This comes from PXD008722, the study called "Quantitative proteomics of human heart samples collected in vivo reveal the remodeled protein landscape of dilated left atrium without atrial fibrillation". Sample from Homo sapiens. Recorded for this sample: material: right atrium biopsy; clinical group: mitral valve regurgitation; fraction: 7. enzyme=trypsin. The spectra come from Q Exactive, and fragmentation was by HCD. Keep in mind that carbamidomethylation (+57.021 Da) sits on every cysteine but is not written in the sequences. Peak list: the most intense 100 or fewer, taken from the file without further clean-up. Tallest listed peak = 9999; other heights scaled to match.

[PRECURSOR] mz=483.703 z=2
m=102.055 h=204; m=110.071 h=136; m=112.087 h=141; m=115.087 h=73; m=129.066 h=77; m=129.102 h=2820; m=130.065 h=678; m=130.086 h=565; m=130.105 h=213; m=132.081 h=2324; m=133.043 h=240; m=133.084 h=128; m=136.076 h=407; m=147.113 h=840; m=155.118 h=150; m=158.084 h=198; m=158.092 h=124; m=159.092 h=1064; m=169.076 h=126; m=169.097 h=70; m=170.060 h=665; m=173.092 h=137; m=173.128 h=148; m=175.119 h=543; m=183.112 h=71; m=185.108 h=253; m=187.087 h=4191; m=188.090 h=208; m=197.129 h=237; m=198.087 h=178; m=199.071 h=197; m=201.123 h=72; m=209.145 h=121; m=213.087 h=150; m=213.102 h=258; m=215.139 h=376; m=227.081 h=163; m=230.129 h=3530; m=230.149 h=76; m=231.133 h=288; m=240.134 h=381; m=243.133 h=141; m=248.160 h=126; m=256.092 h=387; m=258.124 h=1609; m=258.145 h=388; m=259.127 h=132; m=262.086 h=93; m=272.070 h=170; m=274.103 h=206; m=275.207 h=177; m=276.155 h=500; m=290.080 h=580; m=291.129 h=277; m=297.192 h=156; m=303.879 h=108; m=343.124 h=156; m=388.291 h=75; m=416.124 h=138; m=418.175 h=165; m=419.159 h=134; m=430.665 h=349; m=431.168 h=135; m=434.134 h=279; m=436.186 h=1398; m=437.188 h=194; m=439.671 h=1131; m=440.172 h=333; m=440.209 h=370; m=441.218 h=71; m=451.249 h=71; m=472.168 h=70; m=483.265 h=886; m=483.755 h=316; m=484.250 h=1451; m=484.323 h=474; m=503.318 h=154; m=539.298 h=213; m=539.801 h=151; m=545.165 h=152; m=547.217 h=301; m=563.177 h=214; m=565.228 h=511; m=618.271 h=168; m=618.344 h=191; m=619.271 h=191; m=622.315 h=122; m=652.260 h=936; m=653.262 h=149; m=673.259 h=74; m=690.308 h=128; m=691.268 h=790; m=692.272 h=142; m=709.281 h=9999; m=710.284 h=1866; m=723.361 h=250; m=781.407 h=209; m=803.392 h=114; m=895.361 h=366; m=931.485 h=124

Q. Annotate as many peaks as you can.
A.
m/z 102.055: imm(E)
m/z 129.102: y1-H2O
m/z 130.086: y1-NH3
m/z 130.105: y1-H2O isotope
m/z 133.043: imm(C(cam))
m/z 147.113: y1
m/z 159.092: imm(W)
m/z 230.129: a2
m/z 231.133: a2 isotope
m/z 256.092: int GSE-H2O
m/z 258.124: b2
m/z 258.145: y2-H2O
m/z 259.127: b2 isotope
m/z 262.086: int EC-CO
m/z 272.070: int EC-H2O
m/z 274.103: int GSE
m/z 276.155: y2
m/z 290.080: int EC
m/z 418.175: y3-H2O
m/z 419.159: y3-NH3
m/z 434.134: int GSEC
m/z 436.186: y3
m/z 437.188: y3 isotope
m/z 439.671: y7-NH3++
m/z 440.172: y7-NH3++ isotope
m/z 547.217: y4-H2O
m/z 565.228: y4
m/z 652.260: y5
m/z 653.262: y5 isotope
m/z 691.268: y6-H2O
m/z 692.272: y6-H2O isotope
m/z 709.281: y6
m/z 710.284: y6 isotope
m/z 895.361: y7

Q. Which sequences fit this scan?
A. AWGSECEK
Confidence in the match: 99%
Close rivals: -